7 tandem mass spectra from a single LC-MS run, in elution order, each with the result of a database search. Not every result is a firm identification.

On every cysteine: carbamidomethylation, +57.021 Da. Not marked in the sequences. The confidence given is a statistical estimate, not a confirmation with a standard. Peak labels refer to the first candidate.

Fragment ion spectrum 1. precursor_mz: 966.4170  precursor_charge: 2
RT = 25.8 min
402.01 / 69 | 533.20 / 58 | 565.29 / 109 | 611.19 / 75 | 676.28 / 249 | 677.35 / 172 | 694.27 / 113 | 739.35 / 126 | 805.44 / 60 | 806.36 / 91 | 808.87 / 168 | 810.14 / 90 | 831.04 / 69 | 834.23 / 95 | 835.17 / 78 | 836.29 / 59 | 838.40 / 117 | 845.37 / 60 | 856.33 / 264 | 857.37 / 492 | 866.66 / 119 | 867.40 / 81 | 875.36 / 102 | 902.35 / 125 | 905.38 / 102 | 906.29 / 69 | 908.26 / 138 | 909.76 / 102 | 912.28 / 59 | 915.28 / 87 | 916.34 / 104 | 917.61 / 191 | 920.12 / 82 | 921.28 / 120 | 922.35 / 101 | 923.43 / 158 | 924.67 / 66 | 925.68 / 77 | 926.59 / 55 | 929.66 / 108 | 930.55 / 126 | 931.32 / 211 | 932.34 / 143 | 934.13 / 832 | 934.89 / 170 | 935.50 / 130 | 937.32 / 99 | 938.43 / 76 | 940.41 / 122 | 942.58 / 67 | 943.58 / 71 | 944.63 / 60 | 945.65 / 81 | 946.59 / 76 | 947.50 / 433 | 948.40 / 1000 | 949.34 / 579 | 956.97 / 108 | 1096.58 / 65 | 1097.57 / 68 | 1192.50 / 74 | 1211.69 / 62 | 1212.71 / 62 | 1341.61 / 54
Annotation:
y5: 611.19
y6 +K: 739.35
y7 +V: 838.40
y9 +EE: 1096.58
y10 +D: 1211.69
y13 2+ +M(+15.99)EE: 808.87
y14 2+ +D: 866.66
y15 2+ +Q: 930.55
b10: 1192.50
y14-H2O 2+: 857.37
precursor-H2O 2+: 956.97
Peptide: AQDM(+15.99)EEDEEVKFETSK isolated at M+1 - 99%
Molecular formula: C79H123N19O35S; Observed mass: 1930.819 Da (M+1 peak)

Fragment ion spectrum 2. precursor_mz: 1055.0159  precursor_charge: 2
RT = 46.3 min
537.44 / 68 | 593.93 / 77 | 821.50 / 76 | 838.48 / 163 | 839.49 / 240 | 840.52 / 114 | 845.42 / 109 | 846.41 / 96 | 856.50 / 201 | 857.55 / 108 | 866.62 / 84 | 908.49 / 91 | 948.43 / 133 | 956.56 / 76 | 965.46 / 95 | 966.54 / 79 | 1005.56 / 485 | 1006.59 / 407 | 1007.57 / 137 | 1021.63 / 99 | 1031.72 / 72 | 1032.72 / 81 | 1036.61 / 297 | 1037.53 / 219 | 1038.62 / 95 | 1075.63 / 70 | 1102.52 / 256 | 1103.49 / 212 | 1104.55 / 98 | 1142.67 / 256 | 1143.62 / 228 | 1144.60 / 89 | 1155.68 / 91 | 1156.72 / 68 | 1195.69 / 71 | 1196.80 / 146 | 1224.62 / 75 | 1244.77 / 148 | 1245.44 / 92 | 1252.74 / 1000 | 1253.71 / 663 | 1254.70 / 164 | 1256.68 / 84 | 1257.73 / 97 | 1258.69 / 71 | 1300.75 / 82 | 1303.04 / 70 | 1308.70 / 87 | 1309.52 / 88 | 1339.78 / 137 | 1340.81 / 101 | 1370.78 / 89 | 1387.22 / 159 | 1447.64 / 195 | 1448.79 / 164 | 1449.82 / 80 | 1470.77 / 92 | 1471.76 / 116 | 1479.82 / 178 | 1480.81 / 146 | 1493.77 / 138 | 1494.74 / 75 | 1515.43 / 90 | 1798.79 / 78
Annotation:
y8: 908.49
y9 +P: 1005.56
y10 +H: 1142.67
y13 +TNI: 1470.77
b9: 965.46
b10 +H: 1102.52
b12 +PG: 1256.68
b9-NH3: 948.43
b13-H2O: 1309.52
b10 13C: 1103.49
y10 13C: 1143.62
Peptide: GGYVEMTNIHPGAIEEVYK isolated at M+2 - 70%; or another sequence or form - 30%
Observed mass: 2108.017 Da (M+2 peak)

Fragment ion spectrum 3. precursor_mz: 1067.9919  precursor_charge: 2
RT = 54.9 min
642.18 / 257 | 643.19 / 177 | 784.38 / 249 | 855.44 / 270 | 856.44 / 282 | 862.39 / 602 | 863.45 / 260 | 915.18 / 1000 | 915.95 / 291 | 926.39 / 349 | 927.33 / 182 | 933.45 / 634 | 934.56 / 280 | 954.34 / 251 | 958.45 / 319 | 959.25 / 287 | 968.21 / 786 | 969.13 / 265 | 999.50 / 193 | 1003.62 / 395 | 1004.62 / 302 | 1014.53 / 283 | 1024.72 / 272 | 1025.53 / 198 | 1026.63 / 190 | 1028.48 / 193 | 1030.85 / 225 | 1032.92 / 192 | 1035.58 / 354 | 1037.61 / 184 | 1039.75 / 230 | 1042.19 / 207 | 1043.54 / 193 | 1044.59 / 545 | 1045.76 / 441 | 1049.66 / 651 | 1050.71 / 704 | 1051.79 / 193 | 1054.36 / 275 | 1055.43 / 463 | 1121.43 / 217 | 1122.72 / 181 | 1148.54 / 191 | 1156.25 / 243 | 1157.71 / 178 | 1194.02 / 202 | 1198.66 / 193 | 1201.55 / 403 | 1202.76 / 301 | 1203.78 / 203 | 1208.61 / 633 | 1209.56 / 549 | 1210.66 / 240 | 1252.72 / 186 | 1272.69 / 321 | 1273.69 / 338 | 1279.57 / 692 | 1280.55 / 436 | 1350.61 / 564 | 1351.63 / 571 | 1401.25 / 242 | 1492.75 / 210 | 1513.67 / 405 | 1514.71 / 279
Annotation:
y6: 642.18
y8 +GY: 862.39
y9 +A: 933.45
y11 +FQ: 1208.61
y12 +A: 1279.57
y13 +A: 1350.61
y14 +Y: 1513.67
y17 2+ +PFA: 915.18
y18 2+ +S: 958.45
b7: 784.38
b8 +A: 855.44
b9 +A: 926.39
b11 +FQ: 1201.55
b12 +A: 1272.69
b14 +GY: 1492.75
y8 13C: 863.45
b9 13C: 927.33
y9 13C: 934.56
y11 13C: 1209.56
y12 13C: 1280.55
y13 13C: 1351.63
y14 13C: 1514.71
Peptide: FASPFAYAAFQAGYAYM(+15.99)GGK isolated at M+1 - 90%
Molecular formula: C102H136N22O27S; Observed mass: 2133.969 Da (M+1 peak)

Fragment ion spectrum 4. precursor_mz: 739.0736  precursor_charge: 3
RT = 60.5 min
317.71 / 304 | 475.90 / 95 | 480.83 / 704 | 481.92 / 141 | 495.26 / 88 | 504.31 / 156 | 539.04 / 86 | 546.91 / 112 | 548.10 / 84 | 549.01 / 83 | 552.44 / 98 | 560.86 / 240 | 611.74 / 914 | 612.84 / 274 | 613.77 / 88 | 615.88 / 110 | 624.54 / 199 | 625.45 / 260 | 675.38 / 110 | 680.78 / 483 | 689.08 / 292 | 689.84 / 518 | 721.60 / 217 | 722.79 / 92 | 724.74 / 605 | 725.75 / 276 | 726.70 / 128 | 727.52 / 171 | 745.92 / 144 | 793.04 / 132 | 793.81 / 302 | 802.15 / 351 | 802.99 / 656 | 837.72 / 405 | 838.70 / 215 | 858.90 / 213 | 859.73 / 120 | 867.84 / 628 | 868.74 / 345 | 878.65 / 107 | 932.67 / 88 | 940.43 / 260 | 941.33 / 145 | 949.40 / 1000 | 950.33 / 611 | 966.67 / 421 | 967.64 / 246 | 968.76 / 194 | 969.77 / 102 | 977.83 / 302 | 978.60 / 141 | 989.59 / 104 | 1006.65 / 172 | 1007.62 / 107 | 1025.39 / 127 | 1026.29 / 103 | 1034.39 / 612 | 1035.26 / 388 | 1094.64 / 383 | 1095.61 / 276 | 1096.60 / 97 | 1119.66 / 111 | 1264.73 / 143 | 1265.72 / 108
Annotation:
y5: 611.74
y6 +L: 724.74
y7 +L: 837.72
y8 +E: 966.67
y9 +Q: 1094.64
y11 +GL: 1264.73
b8: 878.65
b10 +AG: 1006.65
b11 +L: 1119.66
b13 2+ +QE: 689.08
b15 2+ +LL: 802.15
b16 2+ +M: 867.84
b17 2+ +Y: 949.40
b18 2+ +G: 977.83
b19 2+ +L: 1034.39
b9-NH3: 932.67
b16-H2O 2+: 858.90
b17-H2O 2+: 940.43
b19-H2O 2+: 1025.39
y5 13C: 612.84
y6 13C: 725.75
y7 13C: 838.70
y8 13C: 967.64
b10 13C: 1007.62
y9 13C: 1095.61
y11 13C: 1265.72
Peptide: QHVLGETLAGLQELLMYGLK isolated at M+2 - 65%; or Q(+0.98)HVLGETLAGLQELLMYGLK isolated at M+1 - 35%
The extra dalton could be deamidation or an isotope peak.
Observed mass: 2214.199 Da (M+2 peak)

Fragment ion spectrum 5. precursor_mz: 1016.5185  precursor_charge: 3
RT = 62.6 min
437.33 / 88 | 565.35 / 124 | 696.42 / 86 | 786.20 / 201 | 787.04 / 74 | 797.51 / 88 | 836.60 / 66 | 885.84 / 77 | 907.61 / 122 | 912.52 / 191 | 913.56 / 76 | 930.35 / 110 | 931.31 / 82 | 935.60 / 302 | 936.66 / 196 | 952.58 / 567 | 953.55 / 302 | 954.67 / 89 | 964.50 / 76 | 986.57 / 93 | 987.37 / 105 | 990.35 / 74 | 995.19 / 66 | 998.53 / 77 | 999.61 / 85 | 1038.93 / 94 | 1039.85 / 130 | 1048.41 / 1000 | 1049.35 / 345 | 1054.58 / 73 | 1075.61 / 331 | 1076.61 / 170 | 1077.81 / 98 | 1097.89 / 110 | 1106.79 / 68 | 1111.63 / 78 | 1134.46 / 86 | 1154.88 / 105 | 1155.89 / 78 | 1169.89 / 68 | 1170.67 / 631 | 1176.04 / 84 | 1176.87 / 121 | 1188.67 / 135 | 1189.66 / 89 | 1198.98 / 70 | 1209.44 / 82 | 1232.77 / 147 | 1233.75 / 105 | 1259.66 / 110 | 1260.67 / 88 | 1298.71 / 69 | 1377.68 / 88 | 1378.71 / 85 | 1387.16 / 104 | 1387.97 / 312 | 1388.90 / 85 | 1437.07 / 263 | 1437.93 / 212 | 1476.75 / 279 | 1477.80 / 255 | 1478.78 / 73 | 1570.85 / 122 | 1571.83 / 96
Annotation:
y3 +YVR: 437.33
y4 +Q: 565.35
y5 +M: 696.42
y6 +T: 797.51
y7 +D: 912.52
y8 +Y: 1075.61
y9 +L: 1188.67
y10 +A: 1259.66
y13 +PTL: 1570.85
y13 2+: 786.20
y18 2+: 999.61
y19 2+ +P: 1048.41
y20 2+ +V: 1097.89
y21 2+ +N: 1154.88
b7: 952.58
b9 +PG: 1106.79
b12 +GDV: 1377.68
b13 +V: 1476.75
b17 2+: 930.35
b18 2+ +L: 986.57
b21 2+ +YDT: 1176.04
b24 2+ +MQY: 1387.16
b25 2+ +V: 1437.07
b6-NH3: 836.60
b7-NH3: 935.60
b22-H2O 2+: 1232.77
y7 13C: 913.56
b7-NH3 13C: 936.66
b7 13C: 953.55
y8 13C: 1076.61
y9 13C: 1189.66
b12 13C: 1378.71
b13 13C: 1477.80
y13 13C: 1571.83
Peptide: IYYWLNVPGGDVVPTLALYDTMQYVR isolated at M+1 - 99%
Molecular formula: C144H212N32O39S; Observed mass: 3046.534 Da (M+1 peak)

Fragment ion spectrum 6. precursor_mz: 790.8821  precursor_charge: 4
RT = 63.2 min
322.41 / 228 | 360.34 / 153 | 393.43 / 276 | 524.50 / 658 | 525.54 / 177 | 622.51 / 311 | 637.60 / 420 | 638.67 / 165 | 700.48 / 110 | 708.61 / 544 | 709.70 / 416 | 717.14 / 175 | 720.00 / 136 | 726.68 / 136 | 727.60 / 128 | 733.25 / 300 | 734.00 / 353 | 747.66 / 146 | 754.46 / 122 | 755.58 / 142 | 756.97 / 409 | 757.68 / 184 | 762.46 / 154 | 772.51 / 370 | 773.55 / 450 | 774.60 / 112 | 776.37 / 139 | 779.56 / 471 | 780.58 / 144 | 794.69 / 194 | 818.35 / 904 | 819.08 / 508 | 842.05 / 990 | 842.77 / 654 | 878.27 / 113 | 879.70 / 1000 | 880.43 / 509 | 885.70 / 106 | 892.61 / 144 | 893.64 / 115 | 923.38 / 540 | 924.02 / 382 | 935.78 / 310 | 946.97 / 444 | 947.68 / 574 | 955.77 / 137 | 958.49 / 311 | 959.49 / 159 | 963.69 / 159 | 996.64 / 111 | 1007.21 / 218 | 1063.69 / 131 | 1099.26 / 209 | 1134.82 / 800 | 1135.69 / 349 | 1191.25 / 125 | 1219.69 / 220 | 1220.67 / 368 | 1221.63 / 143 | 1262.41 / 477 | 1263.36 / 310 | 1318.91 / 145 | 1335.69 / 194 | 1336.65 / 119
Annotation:
y2 +FR: 322.41
y3 +A: 393.43
y4 +M: 524.50
y5 +L: 637.60
y6 +A: 708.61
y7 +A: 779.56
y8 +L: 892.61
y9 +A: 963.69
b14 2+: 773.55
b17 2+ +CCF: 1007.21
b18 2+ +L: 1063.69
b19 2+ +A: 1099.26
b20 2+ +A: 1134.82
b20 3+: 756.97
b21 2+ +L: 1191.25
b21 3+: 794.69
b22 3+ +A: 818.35
b23 2+ +A: 1262.41
b23 3+: 842.05
b24 2+ +L: 1318.91
b24 3+: 879.70
b26 3+ +MA: 946.97
y4 13C: 525.54
y5 13C: 638.67
y7 13C: 780.58
Peptide: VDCHVLDHGGNLLDCCFLAALAALMAFR isolated at M+1 - 95%
Molecular formula: C137H215N39O39S4; Observed mass: 3159.499 Da (M+1 peak)

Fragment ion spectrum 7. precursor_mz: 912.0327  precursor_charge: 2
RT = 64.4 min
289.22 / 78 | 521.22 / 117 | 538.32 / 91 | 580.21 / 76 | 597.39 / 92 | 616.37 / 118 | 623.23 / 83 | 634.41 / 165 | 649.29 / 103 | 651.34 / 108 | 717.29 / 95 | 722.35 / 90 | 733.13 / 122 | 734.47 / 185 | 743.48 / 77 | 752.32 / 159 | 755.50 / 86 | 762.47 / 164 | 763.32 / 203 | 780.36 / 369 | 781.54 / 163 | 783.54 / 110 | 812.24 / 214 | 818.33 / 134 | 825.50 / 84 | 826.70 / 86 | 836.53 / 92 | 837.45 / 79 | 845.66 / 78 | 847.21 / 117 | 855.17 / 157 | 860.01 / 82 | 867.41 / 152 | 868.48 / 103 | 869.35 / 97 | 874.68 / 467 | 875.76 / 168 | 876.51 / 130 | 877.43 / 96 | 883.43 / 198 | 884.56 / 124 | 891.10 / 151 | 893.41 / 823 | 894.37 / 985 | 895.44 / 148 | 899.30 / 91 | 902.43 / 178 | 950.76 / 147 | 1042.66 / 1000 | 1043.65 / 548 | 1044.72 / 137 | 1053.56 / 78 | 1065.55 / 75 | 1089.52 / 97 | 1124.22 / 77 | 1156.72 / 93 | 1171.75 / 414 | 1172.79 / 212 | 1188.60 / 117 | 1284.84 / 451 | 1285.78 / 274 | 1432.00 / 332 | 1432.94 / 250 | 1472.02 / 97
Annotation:
y6: 634.41
y10: 1042.66
y11 +E: 1171.75
y12 +L: 1284.84
y13 +F: 1432.00
y15 2+ +GY: 826.70
b5: 538.32
b6 +L: 651.34
b7 +E: 780.36
b10 +PLV: 1089.52
b11 +V: 1188.60
b14 +LGL: 1472.02
y6-H2O: 616.37
b7-H2O: 762.47
y5 or b5-NH3: 521.22
precursor-H2O 2+: 902.43
b7 13C: 781.54
y10 13C: 1043.65
y11 13C: 1172.79
y12 13C: 1285.78
y13 13C: 1432.94
Peptide: GIGYFLEPLVVLGLFGK isolated at M+1 - 98%
Molecular formula: C91H140N18O21; Observed mass: 1822.051 Da (M+1 peak)

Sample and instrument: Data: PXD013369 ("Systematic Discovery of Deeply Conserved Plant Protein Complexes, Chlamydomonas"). Organism of origin: Chlamydomonas reinhardtii. Sample details: run type: fraction series; material: whole cells; fraction: 50. Enzyme used for proteolysis: trypsin. Fragmentation method: CID. Low-resolution MS/MS; allow 0.5 m/z on fragment masses.